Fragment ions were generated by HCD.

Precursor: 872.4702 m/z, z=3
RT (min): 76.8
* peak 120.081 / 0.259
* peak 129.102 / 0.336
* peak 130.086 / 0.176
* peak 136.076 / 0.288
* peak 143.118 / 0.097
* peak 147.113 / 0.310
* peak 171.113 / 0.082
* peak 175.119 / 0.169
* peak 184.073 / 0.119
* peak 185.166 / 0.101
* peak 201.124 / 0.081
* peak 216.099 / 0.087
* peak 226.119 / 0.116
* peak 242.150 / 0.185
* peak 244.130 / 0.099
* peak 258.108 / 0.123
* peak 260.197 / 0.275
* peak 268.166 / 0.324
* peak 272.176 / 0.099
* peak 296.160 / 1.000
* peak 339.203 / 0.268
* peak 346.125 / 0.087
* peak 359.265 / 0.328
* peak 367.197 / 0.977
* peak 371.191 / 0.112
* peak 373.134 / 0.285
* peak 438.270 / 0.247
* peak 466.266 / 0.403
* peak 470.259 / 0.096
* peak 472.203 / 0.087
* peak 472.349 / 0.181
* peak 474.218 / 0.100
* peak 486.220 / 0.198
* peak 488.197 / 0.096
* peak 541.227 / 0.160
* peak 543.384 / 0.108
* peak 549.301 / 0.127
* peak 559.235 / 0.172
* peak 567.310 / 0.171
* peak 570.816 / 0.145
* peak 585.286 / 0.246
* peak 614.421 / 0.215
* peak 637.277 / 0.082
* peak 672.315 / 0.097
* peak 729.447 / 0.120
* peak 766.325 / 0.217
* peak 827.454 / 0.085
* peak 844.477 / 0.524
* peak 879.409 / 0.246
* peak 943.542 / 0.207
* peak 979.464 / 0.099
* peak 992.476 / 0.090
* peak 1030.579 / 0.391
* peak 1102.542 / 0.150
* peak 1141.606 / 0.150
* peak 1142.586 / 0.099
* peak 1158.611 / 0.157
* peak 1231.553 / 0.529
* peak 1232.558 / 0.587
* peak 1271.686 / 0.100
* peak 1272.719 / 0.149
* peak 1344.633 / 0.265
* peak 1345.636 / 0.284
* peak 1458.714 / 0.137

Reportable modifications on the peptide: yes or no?
Yes, list cyclisation to pyroglutamate on the N-terminus.

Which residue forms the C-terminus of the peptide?
Lysine (K).

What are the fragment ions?
* 147.113 = y1
* 260.197 = y2
* 359.265 = y3
* 472.349 = y4
* 543.384 = y5
* 614.421 = y6
* 729.447 = y7
* 844.477 = y8
* 943.542 = y9
* 1030.579 = y10
* 296.160 = b3
* 367.197 = b4
* 466.266 = b5
* 567.310 = b6
* 1102.542 = b10
* 129.102 = y1-H2O
* 130.086 = y1-NH3
* 827.454 = y8-NH3
* 1141.606 = y11-NH3
* 570.816 = y11-H2O^2
* 549.301 = b6-H2O
* 992.476 = b18-H2O^2
* 268.166 = a3
* 339.203 = a4
* 438.270 = a5
* 143.118 = internal AV-CO
* 171.113 = internal AV
* 201.124 = internal VT
* 216.099 = internal QS
* 242.150 = internal LQ
* 244.130 = internal DK
* 258.108 = internal DAA
* 346.125 = internal TED
* 371.191 = internal DAAI
* 373.134 = internal DDAA
* 474.218 = internal TEDK
* 136.076 = imm Y

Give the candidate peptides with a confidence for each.
(pyro)-QLAAVTEDKYEILQSVDDAAIVIK [almost certain, 99%]